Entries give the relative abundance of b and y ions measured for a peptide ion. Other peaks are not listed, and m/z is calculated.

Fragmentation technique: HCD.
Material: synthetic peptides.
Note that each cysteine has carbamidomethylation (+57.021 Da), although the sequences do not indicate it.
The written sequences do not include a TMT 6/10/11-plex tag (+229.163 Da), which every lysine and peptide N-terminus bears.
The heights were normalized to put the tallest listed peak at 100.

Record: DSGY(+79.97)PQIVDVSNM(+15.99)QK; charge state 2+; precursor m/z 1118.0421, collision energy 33
345.197 55 b1
376.276 41 y1
432.229 21 b2
489.251 23 b3
504.334 19 y2
651.370 4 y3
732.280 100 b4
752.406 3 y11²⁺
765.413 8 y4
829.333 4 b5
852.445 18 y5
951.513 25 y6
957.392 20 b6
1066.540 22 y7
1070.476 22 b7
1165.608 13 y8
1169.544 17 b8
1284.571 37 b9
1383.640 13 b10
1470.672 3 b11
1503.804 25 y11
1584.714 5 b12

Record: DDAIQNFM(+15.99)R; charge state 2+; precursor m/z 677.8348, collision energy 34
175.119 60 y1
322.154 3 y2
345.197 40 b1
460.224 100 b2
469.223 3 y3
531.261 45 b3
583.266 3 y4
644.345 64 b4
711.324 3 y5
772.404 35 b5
824.408 2 y6
886.447 32 b6
895.445 8 y7
1010.472 4 y8
1033.515 14 b7
1180.551 2 b8

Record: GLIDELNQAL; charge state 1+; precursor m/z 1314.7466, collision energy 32
287.192 12 b1
400.276 37 b2
513.360 33 b3
628.387 100 b4
757.429 83 b5
870.513 42 b6
984.556 40 b7
1112.615 37 b8
1183.652 21 b9